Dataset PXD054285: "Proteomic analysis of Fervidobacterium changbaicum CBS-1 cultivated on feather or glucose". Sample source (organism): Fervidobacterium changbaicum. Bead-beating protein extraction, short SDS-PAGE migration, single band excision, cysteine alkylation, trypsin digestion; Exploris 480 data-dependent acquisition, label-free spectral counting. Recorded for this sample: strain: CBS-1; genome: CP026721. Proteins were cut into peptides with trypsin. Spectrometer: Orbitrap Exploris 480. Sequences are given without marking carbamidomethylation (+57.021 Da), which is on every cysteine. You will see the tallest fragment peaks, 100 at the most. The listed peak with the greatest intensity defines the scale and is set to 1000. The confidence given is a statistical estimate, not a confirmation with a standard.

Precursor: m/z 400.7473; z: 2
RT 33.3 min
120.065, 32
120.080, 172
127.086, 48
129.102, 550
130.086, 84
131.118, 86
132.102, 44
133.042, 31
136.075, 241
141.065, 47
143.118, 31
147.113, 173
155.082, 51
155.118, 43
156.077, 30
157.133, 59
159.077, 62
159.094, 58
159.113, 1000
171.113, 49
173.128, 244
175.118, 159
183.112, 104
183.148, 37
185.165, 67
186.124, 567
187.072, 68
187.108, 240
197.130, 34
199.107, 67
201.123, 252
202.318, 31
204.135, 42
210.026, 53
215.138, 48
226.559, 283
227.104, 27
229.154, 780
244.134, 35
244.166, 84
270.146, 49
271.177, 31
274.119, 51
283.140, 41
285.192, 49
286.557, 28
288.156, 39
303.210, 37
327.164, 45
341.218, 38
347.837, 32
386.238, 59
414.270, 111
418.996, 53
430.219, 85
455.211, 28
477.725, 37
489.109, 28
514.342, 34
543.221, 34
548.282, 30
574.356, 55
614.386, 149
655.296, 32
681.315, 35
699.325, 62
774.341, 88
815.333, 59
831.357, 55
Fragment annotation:
132.102 y1 +L
229.154 y2 +P
414.270 y4 +GK
614.386 y6 +TV
187.108 b2 +SV
288.156 b3 +T
270.146 b3-18
159.113 a2
285.192 internal VGK
386.238 internal TVGK
Likeliest peptide: SVTVGKPL
Certainty: probable
PTMs: none
Monoisotopic mass: 799.4804 Da
Precursor error: -0.4 ppm
Bond coverage: 5 of 7
Taxon: Fervidobacterium changbaicum
Stretches of unproven order: S1-V2, G5-K6